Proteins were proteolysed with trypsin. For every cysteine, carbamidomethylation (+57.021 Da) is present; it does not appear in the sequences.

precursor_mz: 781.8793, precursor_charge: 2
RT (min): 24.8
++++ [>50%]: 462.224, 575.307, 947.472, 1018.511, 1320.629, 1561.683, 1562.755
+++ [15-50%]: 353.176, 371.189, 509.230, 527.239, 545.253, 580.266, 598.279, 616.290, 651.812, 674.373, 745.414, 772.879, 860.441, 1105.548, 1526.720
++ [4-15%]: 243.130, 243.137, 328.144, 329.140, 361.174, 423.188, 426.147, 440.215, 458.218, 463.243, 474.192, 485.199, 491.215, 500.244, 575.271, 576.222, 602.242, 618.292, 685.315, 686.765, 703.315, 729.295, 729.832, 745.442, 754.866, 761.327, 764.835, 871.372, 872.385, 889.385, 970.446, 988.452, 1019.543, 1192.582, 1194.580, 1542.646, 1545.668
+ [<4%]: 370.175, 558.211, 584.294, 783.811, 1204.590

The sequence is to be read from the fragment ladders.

Given a precursor m/z of 781.8793 and a charge of 2+, the neutral mass equals 1561.744 Da.

y series, C-terminal residue first, counted from water plus a proton (19.018):
y 462.224: +443.206 = unidentified residues
y 575.307: +113.083 = L/I
y 674.373: +99.066 = V
y 745.414: +71.041 = A
y 860.441: +115.027 = D
y 947.472: +87.031 = S
y 1018.511: +71.039 = A
y 1105.548: +87.037 = S
y 1192.582: +87.034 = S
y 1320.629: +128.047 = Q
The gap from the last y ion to the whole peptide (MH+) is 242.12, which corresponds to maybe E + L/I, or K + N; order not shown

Take a proton (1.007) as the start and read the b series from the N-terminus:
b2 243.130: +242.123 = maybe E + L/I, or K + N; order not shown
b3 371.189: +128.059 = Q
b4 458.218: +87.029 = S
b5 545.253: +87.035 = S
b6 616.290: +71.037 = A
b7 703.315: +87.025 = S
b 889.385: +186.070 = maybe W, or A + D, or E + G; order not shown
b 988.452: +99.067 = V

From these steps alone: [gap 242.123]QSSASDAVL[gap 443.206]. Each L may be isoleucine.

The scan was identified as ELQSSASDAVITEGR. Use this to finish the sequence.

EL accounts for the 242.123 gap (calc. 242.127).
TEGR accounts for the 443.206 gap (calc. 443.213).
The peptide's calculated mass is 1561.758 Da.

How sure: very strong, 99%
Peaks accounted for:
precursor 1562.755
y5 575.307
y4 462.224
y9 947.472
y13 1320.629
y10 1018.511
b3-H2O 353.176
y7 745.414
b3 371.189
y13-H2O++ 651.812
b5-H2O 527.239
b6-H2O 598.279
y11 1105.548
precursor-H2O++ 772.879
y8 860.441
b5 545.253
b6 616.290
y6 674.373
y12 1192.582
b10 988.452
b9 889.385
b7-H2O 685.315
b7 703.315
b2 243.130
b10-H2O 970.446
b4-H2O 440.215
b9-H2O 871.372
b4 458.218